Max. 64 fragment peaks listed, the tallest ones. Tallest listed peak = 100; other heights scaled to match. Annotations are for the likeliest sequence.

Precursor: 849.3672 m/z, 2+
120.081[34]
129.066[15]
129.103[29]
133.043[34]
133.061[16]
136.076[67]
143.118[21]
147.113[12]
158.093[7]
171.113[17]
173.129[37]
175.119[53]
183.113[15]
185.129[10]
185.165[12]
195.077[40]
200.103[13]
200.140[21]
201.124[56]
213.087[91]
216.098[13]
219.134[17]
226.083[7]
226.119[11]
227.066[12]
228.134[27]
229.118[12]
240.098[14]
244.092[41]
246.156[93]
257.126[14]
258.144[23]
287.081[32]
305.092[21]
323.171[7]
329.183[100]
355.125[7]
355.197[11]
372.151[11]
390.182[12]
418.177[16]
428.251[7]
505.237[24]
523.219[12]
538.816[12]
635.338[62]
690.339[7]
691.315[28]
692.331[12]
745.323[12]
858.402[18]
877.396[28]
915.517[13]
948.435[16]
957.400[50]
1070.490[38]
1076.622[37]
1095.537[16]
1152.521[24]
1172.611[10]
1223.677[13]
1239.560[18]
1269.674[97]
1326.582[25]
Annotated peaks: y2 at 246.156; y1 at 175.119; b2 at 244.092; imm. F at 120.081; y6 at 691.315; y7 at 877.396; y12 at 1326.582; y10 at 1152.521; y5 at 505.237; y11 at 1239.560; y8 at 948.435; a2 at 216.098; b2-NH3 at 227.066; b3 at 372.151; y1-NH3 at 158.093; b3-NH3 at 355.125; b2-H2O at 226.083
Putative peptide: DQQSSGFAWWSGN[Deamidated]AR
Confidence in the match: very strong
Monoisotopic mass: 1696.7230 Da
Error: -1.9 ppm
Share of listed intensity explained: 26%
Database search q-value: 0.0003
Precursor neutral mass: 1696.720 Da

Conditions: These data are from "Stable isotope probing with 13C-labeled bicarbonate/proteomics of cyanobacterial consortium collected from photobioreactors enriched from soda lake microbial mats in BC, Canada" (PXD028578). Cell pellets lysed in SDT buffer with bead beating and heating; FASP tryptic digestion; nanoLC on 50 cm PepMap C18 column, 260 min gradient, Q Exactive Plus Orbitrap; 13C/12C of peptides by Calis-p. Digested with trypsin. Peptide fragmentation: HCD.